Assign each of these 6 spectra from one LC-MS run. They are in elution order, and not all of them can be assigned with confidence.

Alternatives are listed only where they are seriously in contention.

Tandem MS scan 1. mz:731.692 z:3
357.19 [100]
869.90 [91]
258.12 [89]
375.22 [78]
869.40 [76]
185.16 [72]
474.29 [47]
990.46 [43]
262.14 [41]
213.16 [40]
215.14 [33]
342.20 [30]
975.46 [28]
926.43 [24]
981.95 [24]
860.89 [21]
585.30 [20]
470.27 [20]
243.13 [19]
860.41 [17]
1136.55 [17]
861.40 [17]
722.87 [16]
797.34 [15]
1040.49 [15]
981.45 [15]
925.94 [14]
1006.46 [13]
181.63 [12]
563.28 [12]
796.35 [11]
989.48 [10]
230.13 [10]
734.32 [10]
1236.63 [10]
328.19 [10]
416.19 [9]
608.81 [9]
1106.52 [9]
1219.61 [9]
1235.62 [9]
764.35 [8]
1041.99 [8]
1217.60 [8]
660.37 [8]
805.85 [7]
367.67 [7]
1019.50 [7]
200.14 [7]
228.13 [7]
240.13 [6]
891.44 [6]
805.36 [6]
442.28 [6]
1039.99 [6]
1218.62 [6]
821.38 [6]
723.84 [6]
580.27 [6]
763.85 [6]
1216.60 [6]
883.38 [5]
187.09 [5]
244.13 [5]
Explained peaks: y2-H2O = 200.14 | a2 = 215.14 | b2 = 243.13 | y12²⁺ = 608.81 | y17-H2O²⁺ = 869.40 | y17-NH3²⁺ = 869.90 | y9 = 891.44 | y19²⁺ = 975.46 | y10 = 1006.46 | y20²⁺ = 1039.99 | y20²⁺ isotope = 1040.49 | y12 = 1216.60 | y12 isotope = 1217.60
What it could be:
#1 IEPPAMHAEPLDTDESAVAAK isolated at M+1 (40%)

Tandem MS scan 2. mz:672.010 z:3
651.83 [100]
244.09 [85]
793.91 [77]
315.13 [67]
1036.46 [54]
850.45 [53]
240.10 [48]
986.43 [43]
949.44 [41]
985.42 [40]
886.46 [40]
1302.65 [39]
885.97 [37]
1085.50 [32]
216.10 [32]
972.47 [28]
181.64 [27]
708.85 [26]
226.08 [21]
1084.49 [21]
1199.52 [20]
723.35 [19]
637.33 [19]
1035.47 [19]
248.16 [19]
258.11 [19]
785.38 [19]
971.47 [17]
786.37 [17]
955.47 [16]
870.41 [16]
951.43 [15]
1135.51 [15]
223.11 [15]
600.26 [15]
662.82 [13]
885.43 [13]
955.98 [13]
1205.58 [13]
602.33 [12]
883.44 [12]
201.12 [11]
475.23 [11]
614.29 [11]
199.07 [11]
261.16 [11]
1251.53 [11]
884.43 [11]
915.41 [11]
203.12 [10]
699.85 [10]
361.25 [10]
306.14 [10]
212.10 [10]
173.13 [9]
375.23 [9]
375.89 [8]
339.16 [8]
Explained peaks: int NP = 212.10 | a2 = 216.10 | b2-H2O = 226.08 | b2 = 244.09 | y2 = 248.16 | b3 = 315.13 | y3 = 361.25 | y11²⁺ = 651.83 | y12-H2O²⁺ = 699.85 | y12²⁺ = 708.85 | y14²⁺ = 793.91 | y15²⁺ = 850.45 | y16²⁺ = 885.97 | y11 = 1302.65
What it could be:
#1 NEALGLNPPHGLDM[+57.0215]HITK (20%)
#2 NEALGLNPPHGLDMH[+57.0215]ITK (5%)
#3 NEALGLNPPH[+57.0215]GLDMHITK (5%)
#4 NEALGLNPPHGLD[+57.0215]MHITK (5%)
Same sequence; the site is what is uncertain.

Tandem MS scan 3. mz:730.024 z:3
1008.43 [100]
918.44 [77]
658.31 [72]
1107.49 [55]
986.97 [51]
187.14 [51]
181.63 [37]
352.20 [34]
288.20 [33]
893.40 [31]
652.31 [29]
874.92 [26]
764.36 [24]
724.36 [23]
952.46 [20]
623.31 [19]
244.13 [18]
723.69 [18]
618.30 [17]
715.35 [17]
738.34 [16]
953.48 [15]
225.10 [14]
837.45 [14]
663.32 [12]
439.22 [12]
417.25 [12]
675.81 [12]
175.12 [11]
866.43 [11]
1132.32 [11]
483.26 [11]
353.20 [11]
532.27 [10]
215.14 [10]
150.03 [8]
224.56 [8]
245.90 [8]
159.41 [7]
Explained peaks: y1 = 175.12 | a2 = 187.14 | b2 = 215.14 | int HS = 225.10 | int DK = 244.13 | y2 = 288.20 | b3 = 352.20 | y3 = 417.25 | b4 = 439.22 | y4 = 532.27 | y10²⁺ = 618.30 | y17³⁺ = 658.31 | y5 = 663.32 | y11²⁺ = 675.81 | parent-H2O³⁺ = 723.69 | b7 = 724.36 | y6 = 764.36 | b8 = 837.45 | y15²⁺ = 874.92 | y7 = 893.40 | y16²⁺ = 918.44 | b9 = 952.46 | y17²⁺ = 986.97 | y8 = 1008.43 | y9 = 1107.49
What it could be:
#1 TIHSGLDIDKVDETMDEIR isolated at M+1 (99%)
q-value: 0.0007

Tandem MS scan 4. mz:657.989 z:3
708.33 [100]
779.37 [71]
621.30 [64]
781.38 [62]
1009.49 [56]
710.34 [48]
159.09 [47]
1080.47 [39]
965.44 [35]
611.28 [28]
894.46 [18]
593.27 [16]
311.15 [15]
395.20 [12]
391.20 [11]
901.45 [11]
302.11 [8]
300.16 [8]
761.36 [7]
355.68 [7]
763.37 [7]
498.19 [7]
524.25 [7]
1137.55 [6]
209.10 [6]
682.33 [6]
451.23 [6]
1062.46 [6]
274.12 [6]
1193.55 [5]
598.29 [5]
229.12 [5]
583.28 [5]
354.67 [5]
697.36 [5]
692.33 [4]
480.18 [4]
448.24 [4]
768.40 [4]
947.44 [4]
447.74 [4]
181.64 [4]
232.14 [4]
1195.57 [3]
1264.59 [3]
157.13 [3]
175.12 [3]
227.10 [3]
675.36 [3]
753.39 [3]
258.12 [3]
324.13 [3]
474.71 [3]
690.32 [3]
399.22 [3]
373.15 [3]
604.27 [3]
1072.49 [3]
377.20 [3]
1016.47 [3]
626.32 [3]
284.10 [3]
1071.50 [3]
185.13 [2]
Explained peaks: y1 = 175.12 | y3 = 448.24 | y7²⁺ = 451.23 | b5 = 626.32 | y5 = 675.36 | b6 = 697.36 | b7 = 768.40 | y14-NH3²⁺ = 779.37 | y7 = 901.45 | y8 = 1016.47 | b10 = 1071.50
What it could be:
#1 LHFDIAASTDPEQVC[+57.0215]IR (75%)

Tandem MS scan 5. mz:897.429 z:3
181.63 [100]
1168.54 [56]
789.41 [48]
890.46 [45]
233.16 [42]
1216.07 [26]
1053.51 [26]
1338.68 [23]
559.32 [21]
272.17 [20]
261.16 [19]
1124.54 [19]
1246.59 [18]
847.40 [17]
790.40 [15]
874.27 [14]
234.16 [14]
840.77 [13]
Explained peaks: a2 = 233.16 | b2 = 261.16 | y2 = 272.17 | y5 = 559.32 | y7 = 789.41 | b7 = 847.40 | y8 = 890.46 | y9 = 1053.51 | y10 = 1168.54
What it could be:
#1 LFYQGTHIYNN[+0.9840]GIDYTTESSLPR (70%)
#2 LFYQGTHIYN[+0.9840]NGIDYTTESSLPR (15%)

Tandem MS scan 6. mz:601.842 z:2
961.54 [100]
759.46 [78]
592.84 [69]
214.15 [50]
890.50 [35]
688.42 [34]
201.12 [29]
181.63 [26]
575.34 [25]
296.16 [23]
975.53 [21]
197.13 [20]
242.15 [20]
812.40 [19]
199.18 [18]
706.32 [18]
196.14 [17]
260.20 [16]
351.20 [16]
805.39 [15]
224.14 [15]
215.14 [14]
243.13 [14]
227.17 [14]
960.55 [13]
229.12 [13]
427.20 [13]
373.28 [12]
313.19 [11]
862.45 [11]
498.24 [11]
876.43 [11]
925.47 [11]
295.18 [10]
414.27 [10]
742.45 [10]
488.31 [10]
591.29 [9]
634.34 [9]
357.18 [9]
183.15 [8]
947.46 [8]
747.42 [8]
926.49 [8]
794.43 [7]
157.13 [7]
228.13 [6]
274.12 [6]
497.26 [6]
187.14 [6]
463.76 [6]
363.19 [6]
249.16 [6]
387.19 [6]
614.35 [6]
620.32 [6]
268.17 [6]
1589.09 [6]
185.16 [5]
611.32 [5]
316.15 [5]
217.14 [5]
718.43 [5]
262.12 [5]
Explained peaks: int IL-CO = 199.18 | int LS = 201.12 | a2 = 214.15 | b2-H2O = 224.14 | int IL = 227.17 | int DI = 229.12 | b2 = 242.15 | y2 = 260.20 | int AMA = 274.12 | b3-H2O = 295.18 | b3-NH3 = 296.16 | b3 = 313.19 | int LSD = 316.15 | y3 = 373.28 | int ALSD = 387.19 | b4-NH3 = 427.20 | y4 = 488.31 | b5-H2O = 497.26 | b5-NH3 = 498.24 | y5 = 575.34 | parent-H2O²⁺ = 592.84 | b6-NH3 = 611.32 | y6 = 688.42 | y7 = 759.46 | b8-H2O = 812.40 | y8 = 890.50 | b9-H2O = 925.47 | y9 = 961.54
What it could be:
#1 QIAMALSDILK (99%)
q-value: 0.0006

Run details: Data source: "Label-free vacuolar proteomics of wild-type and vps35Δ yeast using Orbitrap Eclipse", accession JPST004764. Sample origin: Saccharomyces cerevisiae. Vacuole isolation from stationary-phase cells; digestion with the Preomics iST kit; label-free DDA on an Orbitrap Eclipse with FAIMS (-45/-65 V); Proteome Discoverer search against UniProt yeast, 1% FDR. Conditions of this sample: strain: BY4741; material: isolated vacuoles; genotype: vps35 deletion; time: stationary phase. Proteolysis: trypsin. The mass spectrometer used was Orbitrap Eclipse, with HCD as the fragmentation method.